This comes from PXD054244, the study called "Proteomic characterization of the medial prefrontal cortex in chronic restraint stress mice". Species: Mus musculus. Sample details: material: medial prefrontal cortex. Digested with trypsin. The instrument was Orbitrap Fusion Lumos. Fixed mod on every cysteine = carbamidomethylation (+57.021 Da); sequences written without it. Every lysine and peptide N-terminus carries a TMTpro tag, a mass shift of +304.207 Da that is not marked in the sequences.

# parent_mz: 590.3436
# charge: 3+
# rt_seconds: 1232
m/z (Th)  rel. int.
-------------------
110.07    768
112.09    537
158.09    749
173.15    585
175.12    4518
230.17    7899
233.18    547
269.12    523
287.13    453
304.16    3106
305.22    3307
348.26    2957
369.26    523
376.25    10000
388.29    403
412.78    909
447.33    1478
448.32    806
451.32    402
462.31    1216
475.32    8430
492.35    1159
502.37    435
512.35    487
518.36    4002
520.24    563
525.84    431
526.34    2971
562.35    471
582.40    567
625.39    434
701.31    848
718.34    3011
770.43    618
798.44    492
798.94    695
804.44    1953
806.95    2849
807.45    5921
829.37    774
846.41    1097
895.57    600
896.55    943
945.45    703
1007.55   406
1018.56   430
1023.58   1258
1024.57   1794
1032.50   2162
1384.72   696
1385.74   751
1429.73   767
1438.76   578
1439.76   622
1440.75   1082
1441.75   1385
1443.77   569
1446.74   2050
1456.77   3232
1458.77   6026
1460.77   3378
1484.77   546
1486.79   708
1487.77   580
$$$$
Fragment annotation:
- 175.12: y1 +R
- 304.16: y2 +E
- 520.24: y4 +SE
- 718.34: y6 +PT
- 846.41: y7 +Q
- 1032.50: y9 +SV
- 369.26: b1^2 +K
- 412.78: b2^2 +S
- 462.31: b3^2 +V
- 526.34: b4^2 +Q
- 625.39: b6^2 +PT
- 158.09: y1-NH3
- 287.13: y2-NH3
- 701.31: y6-NH3
- 829.37: y7-NH3
- 112.09: imm R-NH3
- 305.22: intact tag
Proposed peptide: KSVQPTSEER 99%
Modified residues: only the fixed ones; Elemental formula: C63[13C]14H131N17[15N]4O25; Theoretical neutral mass: 1767.9976 Da; Intensity explained: 24%; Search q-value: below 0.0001; Precursor neutral mass: 1768.009 Da; Stretches of unproven order: P5-T6, S7-E8